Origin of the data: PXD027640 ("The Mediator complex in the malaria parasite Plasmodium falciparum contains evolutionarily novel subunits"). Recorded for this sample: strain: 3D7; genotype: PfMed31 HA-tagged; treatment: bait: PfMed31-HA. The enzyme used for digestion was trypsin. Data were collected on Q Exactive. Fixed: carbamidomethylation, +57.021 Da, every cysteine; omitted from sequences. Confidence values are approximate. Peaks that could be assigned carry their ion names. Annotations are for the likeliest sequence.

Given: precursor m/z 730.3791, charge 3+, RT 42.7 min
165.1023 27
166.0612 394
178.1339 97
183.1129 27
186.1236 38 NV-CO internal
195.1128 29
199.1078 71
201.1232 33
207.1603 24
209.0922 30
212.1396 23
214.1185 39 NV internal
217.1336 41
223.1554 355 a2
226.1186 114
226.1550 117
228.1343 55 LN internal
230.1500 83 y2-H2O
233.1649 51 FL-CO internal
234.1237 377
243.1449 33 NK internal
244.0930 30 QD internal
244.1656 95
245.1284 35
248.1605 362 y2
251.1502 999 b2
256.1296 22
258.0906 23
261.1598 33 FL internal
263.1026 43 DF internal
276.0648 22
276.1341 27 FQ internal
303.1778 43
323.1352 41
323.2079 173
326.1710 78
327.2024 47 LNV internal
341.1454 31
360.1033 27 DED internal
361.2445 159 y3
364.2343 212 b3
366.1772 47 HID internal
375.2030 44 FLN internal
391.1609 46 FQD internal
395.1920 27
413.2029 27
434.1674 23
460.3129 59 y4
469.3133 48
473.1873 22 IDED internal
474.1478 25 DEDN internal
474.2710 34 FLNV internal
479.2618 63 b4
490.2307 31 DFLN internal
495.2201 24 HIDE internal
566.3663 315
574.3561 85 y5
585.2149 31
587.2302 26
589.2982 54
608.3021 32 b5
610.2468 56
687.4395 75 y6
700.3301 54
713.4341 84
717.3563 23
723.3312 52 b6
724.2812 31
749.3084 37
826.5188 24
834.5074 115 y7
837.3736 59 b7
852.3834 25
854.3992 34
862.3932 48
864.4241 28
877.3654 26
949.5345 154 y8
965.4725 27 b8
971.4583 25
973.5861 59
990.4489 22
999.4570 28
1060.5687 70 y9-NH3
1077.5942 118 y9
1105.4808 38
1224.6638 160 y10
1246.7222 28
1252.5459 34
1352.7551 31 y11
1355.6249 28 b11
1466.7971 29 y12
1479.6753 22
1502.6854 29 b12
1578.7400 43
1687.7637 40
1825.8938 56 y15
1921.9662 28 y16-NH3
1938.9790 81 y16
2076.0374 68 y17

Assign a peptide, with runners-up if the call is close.
IHIDEDNKFQDFLNVITK [0.99]
Probably co-isolated: DCGCKPCICTVPEVSSVFIFPPKPK (4+), giving y2 244.1656, b2 276.0648, y4 469.3133, y5 566.3663, y6 713.4341, y7 826.5188, y8 973.5861, y11 1246.7222